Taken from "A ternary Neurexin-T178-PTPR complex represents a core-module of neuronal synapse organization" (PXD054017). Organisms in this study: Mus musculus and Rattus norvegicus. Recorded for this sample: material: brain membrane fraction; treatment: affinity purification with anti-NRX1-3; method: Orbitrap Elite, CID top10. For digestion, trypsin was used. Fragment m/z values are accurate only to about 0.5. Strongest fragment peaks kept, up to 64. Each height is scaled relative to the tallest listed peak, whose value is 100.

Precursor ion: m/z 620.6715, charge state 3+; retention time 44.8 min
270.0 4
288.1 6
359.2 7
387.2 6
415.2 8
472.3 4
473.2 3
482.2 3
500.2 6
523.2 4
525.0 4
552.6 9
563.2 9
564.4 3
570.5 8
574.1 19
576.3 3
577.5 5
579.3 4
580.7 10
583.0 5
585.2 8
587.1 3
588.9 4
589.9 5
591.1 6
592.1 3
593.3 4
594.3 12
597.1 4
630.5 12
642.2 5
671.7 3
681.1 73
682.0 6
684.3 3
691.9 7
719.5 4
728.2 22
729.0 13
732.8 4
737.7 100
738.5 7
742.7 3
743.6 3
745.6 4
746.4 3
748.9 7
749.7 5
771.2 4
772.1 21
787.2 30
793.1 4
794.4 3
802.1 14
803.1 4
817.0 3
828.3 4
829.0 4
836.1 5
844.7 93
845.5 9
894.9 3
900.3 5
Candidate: ATDVLTITTDRC[Carbamidomethyl]PLKR (very high, 99%)
PTMs: carbamidomethylation on C12
Molecular formula: C78H138N24O26S
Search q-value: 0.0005
Organism: Mus musculus
Measured neutral mass: 1858.993 Da
Interpreted peaks:
| m/z | ion |
|---|---|
| 737.7 | y12^2 |
| 844.7 | y14^2 |
| 681.1 | y11^2 |
| 787.2 | y13^2 |
| 574.1 | y9^2 |
| 630.5 | y10^2 |
| 594.3 | b11^2 |
| 585.2 | b11-H2O^2 |
| 288.1 | b3 |
| 387.2 | b4 |
| 500.2 | b5 |